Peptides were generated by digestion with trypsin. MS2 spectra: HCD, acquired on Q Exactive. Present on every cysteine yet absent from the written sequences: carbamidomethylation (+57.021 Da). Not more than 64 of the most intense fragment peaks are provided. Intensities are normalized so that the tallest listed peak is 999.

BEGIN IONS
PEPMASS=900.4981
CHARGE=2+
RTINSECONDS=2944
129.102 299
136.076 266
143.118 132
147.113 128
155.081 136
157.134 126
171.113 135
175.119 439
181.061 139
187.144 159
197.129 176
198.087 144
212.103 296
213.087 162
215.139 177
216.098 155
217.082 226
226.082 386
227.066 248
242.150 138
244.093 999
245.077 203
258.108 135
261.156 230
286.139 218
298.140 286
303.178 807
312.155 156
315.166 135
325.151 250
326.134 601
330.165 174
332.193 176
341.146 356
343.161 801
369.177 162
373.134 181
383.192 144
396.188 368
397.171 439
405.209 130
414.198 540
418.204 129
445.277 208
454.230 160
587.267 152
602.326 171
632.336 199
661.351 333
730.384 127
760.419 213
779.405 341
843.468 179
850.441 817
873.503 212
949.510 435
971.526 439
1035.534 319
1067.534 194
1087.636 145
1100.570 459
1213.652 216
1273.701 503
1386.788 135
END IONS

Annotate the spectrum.
m/z 147.11: y1+
m/z 261.16: y2+
m/z 332.19: y3+
m/z 445.28: y4+
m/z 661.35: y6+
m/z 760.42: y7+
m/z 873.50: y8+
m/z 1087.64: y10+
m/z 1273.70: y12+
m/z 1386.79: y13+
m/z 244.09: b2+
m/z 343.16: b3+
m/z 414.20: b4+
m/z 129.10: y1-H2O+
m/z 226.08: b2-H2O+
m/z 227.07: b2-NH3+
m/z 325.15: b3-H2O+
m/z 326.13: b3-NH3+
m/z 396.19: b4-H2O+
m/z 397.17: b4-NH3+
m/z 216.10: a2+
m/z 315.17: a3+
m/z 143.12: internal VA-CO
m/z 171.11: internal VA
m/z 187.14: internal TI-CO
m/z 197.13: internal TI-H2O
m/z 215.14: internal TI
m/z 217.08: internal SE
m/z 242.15: internal AIG
m/z 286.14: internal DVA
m/z 312.16: internal SEL-H2O
m/z 330.17: internal SEL

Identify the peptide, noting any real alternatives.
QDVAIGETIIVSELANK - probable, 90%